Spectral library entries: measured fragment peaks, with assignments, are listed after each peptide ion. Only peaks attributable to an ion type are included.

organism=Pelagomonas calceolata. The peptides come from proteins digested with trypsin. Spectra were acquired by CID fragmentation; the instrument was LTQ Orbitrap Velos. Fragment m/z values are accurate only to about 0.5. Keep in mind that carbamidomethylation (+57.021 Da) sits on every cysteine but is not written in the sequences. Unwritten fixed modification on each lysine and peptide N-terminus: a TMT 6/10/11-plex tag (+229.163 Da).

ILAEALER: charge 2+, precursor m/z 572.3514
175.0;21 y1
315.3;41 a1
343.3;53 b1
456.3;45 b2
457.4;10 b2 13C
488.3;100 y4
489.4;21 y4 13C
527.4;44 b3
528.6;15 b3 13C
628.5;19 a4
656.4;98 b4
657.4;23 b4 13C
688.4;29 y6
689.3;12 y6 13C
727.5;78 b5
728.5;23 b5 13C
801.5;78 y7
802.5;33 y7 13C
840.6;41 b6
841.5;17 b6 13C
969.6;46 b7
970.6;25 b7 13C
Chance of being right: 99%

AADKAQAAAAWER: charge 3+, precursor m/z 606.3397
301.1;8 b1
372.3;8 b2
423.1;9 b4++
444.4;8 y10+++
458.3;13 b5++
487.3;47 b3 or y9++
522.4;18 b6++
557.9;40 b7++
561.3;7 y4
629.2;52 b9++
632.5;9 y5
664.5;49 b10++
666.2;100 y10++
703.6;9 y6
757.7;17 b11++
758.9;23 y12++
774.5;13 y7
822.3;37 b12++
Chance of being right: 99%

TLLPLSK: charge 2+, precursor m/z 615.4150
303.2;3 a1
331.3;15 b1
376.3;9 y1
416.3;6 a2
426.3;6 b2-H2O
444.3;44 b2
463.3;13 y2
464.3;3 y2 13C
529.4;11 a3
539.5;3 b3-H2O
557.4;64 b3
576.5;5 y3
655.5;3 y4-H2O
673.5;100 y4
674.5;33 y4 13C
767.6;5 b5
786.6;18 y5
787.5;8 y5 13C
854.6;3 b6
899.7;7 y6
900.7;4 y6 13C
Chance of being right: 99%

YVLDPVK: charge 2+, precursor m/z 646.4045
365.3;4 a1
376.3;18 y1
377.2;3 y1 13C
393.2;11 b1
394.3;2 b1 13C
464.3;4 a2
475.4;4 y2
492.3;12 b2
493.3;3 b2 13C
572.4;100 y3
573.4;26 y3 13C
605.5;8 b3
606.4;2 b3 13C
687.5;5 y4
702.5;2 b4-H2O
720.5;86 b4
721.4;29 b4 13C
899.7;6 y6
900.6;3 y6 13C
916.6;2 b6
Chance of being right: 99%